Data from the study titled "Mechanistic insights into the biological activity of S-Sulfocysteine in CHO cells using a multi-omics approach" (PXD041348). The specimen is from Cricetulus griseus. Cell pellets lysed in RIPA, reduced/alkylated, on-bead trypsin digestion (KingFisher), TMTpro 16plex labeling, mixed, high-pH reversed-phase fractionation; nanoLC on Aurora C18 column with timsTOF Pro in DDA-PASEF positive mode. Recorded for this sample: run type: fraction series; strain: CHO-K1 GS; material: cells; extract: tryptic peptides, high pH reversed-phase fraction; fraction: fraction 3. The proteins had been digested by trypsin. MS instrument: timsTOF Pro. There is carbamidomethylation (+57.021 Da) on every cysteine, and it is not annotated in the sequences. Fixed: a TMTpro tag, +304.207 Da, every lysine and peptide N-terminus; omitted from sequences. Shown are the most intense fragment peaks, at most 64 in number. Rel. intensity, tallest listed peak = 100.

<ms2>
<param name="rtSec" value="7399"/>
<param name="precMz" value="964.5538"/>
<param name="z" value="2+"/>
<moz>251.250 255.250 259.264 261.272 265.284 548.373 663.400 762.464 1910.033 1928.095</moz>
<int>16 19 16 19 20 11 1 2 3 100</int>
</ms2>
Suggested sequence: SAVTSMATLVDPK
How sure: 90%
Intensity explained: 55%
Cleavages seen: 3 of 12
Species: Cricetulus griseus
Observed mass: 1927.093 Da
Stretches of unproven order: S1-T4, S5-L9, V10-D11, P12-K13
Explained peaks: [(548.373, "y_2"), (663.400, "b_4"), (762.464, "y_4"), (1928.095, "prec")]